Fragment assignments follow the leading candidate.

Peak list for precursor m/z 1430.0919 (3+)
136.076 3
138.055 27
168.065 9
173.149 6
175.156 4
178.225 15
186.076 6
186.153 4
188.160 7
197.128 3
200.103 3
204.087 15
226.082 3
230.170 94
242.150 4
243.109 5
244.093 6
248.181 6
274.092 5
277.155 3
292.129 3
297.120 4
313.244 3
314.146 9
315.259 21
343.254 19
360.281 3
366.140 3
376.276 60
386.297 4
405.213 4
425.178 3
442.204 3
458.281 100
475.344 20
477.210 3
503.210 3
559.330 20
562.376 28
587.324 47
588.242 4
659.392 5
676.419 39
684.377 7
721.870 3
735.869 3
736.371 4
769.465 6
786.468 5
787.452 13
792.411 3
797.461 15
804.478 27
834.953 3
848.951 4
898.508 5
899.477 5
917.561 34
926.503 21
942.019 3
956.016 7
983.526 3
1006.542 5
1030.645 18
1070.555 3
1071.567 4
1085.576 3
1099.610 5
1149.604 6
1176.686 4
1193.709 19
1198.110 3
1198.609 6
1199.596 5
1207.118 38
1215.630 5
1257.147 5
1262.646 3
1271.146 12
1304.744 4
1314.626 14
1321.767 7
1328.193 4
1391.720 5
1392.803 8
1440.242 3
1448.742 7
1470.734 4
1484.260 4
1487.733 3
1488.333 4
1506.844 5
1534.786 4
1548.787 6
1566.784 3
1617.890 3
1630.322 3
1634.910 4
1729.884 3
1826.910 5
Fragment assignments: y(1) +K[TMT6plex] = 376.28; y(2) +V = 475.34; y(3) +S = 562.38; y(4) +N = 676.42; y(5) +Q = 804.48; y(6) +L = 917.56; y(7) +L = 1030.65; y(8) +Y = 1193.71; y(9) +Q = 1321.77; y(10) +A = 1392.80; y(11) +N = 1506.84; y(12) +Q = 1634.91; b(1) +[TMT6plex]-I = 343.25; b(2) +D = 458.28; b(3) +E = 587.32; b(4) +P = 684.38; b(5) +L = 797.46; b(6) +E = 926.50; b(7) +G = 983.53; b(8) +S = 1070.56; b(9) +E = 1199.60; b(10) +D = 1314.63; b(11) +R = 1470.73; b(11)(2+) = 735.87; b(12)(2+) +I = 792.41; b(13)(2+) +I = 848.95; b(14)(2+) +T = 899.48; b(15)(2+) +I = 956.02; b(16)(2+) +T = 1006.54; b(18)(2+) +GT = 1085.58; b(19)(2+) +Q = 1149.60; b(20)(2+) +D = 1207.12; b(21)(2+) +Q = 1271.15; b(23)(2+) +IQ = 1391.72; b(24)(2+) +N = 1448.74; b(25)(2+) +A = 1484.26; y(4)-NH3 = 659.39; y(5)-H2O = 786.47; y(5)-NH3 = 787.45; y(8)-NH3 = 1176.69; y(9)-NH3 = 1304.74; y(12)-NH3 = 1617.89; b(12)-NH3 = 1566.78; b(20)-H2O(2+) = 1198.11; b(20)-NH3(2+) = 1198.61; a(1) = 315.26; a(3) = 559.33; a(5) = 769.47; a(6) = 898.51; int. AQ = 200.10; int. QI = 242.15; int. QN = 243.11; int. QD = 244.09; int. YL = 277.16; int. QY = 292.13; int. QNA = 314.15; int. QYL = 405.21; int. QNAQ = 442.20; int. NAQY = 477.21; Imm-Y = 136.08; tag ion = 230.17; b(11)(2+) iso1 = 736.37; b(8) iso1 = 1071.57
Assignment: [TMT6plex]-IDEPLEGSEDRIITITGTQDQIQNAQYLLQNSVK[TMT6plex]
Confidence in the match: 0.99
Other possibilities: none
Modified residues: a TMT 6/10/11-plex tag on the N-terminus and a TMT 6/10/11-plex tag on K34
Intensity explained: 81%
Bond coverage: 32 of 33
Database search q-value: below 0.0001
Source protein: Heterogeneous nuclear ribonucleoprotein K (Hnrnpk, P61979)
Position in protein: 423-456
Taxon: Mus musculus
Observed mass: 4287.254 Da
Residues the ladder does not order: G17-T18

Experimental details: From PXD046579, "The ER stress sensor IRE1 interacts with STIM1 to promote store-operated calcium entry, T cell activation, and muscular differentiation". The sample was obtained from Mus musculus. The sample: strain: mouse embryonic fibroblasts; material: cells; medium: 25 mM glucose medium; extract: Fe-NTA phosphopeptide enrichment; mixed genotypes: IRE1 knockout and IRE1 knockout with IRE1-HA re-expression. The digestion used trypsin. Instrument: Orbitrap Fusion Lumos, HCD.